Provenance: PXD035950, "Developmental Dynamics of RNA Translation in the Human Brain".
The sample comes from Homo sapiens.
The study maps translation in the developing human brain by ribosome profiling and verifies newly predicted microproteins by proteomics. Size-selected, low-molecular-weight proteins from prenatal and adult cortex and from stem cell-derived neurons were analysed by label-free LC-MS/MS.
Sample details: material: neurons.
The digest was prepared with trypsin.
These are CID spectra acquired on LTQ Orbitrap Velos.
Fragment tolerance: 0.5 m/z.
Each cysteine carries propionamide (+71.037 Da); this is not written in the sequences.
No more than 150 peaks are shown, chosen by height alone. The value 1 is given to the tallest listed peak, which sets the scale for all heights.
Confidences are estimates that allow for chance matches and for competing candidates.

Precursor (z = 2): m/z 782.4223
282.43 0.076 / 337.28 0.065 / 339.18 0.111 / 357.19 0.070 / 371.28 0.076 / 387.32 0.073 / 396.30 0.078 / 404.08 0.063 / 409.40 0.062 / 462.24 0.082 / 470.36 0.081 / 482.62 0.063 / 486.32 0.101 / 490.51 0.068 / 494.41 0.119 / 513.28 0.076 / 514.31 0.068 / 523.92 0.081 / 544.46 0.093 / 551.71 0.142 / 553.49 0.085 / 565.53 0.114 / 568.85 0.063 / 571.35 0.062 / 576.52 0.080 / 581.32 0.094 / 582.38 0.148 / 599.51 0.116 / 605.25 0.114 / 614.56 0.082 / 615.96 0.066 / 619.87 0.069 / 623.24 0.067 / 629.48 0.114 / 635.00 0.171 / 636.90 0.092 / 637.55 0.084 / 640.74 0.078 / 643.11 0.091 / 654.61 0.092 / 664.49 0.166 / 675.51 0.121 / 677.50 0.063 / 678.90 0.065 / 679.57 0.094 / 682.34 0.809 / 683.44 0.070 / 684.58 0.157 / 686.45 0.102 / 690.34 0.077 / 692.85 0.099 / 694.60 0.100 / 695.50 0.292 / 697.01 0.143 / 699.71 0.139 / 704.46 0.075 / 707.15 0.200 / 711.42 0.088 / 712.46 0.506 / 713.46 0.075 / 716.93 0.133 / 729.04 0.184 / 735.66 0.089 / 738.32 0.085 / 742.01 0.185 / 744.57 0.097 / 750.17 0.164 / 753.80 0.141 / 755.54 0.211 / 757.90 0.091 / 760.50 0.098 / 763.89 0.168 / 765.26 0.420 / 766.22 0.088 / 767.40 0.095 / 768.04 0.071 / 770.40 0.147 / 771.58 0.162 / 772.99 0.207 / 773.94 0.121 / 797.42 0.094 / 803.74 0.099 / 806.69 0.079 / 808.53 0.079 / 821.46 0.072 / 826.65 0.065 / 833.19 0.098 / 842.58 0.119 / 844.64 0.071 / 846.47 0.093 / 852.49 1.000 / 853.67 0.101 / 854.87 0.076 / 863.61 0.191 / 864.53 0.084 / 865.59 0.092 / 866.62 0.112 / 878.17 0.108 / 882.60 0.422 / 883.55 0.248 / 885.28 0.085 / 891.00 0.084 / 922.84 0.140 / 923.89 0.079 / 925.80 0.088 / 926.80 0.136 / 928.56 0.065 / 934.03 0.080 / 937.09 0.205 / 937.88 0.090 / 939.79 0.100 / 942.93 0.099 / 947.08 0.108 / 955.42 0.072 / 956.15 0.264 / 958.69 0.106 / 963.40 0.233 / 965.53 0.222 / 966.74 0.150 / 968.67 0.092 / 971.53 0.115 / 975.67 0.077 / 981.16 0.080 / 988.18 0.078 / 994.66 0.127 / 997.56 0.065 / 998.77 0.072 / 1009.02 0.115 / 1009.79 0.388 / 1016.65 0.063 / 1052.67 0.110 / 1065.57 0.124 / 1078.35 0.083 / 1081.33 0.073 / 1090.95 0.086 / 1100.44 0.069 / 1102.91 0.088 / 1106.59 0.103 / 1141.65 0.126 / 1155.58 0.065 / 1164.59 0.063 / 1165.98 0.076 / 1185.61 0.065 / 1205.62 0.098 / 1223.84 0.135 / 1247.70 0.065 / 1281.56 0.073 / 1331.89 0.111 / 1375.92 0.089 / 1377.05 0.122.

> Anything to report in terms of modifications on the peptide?
No.

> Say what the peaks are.
- 371.28: a4+
- 462.24: y4+
- 486.32: b5+
- 571.35: a6+
- 581.32: b6-H2O+
- 582.38: b6-NH3+
- 682.34: y6+
- 683.44: y6+ 13C
- 712.46: b7+
- 713.46: b7+ 13C
- 852.49: y8+
- 853.67: y8+ 13C
- 882.60: b9+
- 883.55: b9+ 13C
- 965.53: y9+
- 1185.61: b12-H2O+

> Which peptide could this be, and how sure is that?
VNNASLIGLGYTQTL
Reliability: 99%

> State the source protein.
Non-selective voltage-gated ion channel VDAC3 (VDAC3, Q9Y277), residues 237 to 251.

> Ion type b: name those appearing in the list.
b5, b7 and b9.

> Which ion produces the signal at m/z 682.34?
For m/z 682.34, the assignment is y6+: the last 6 residues (GYTQTL), charge 1+.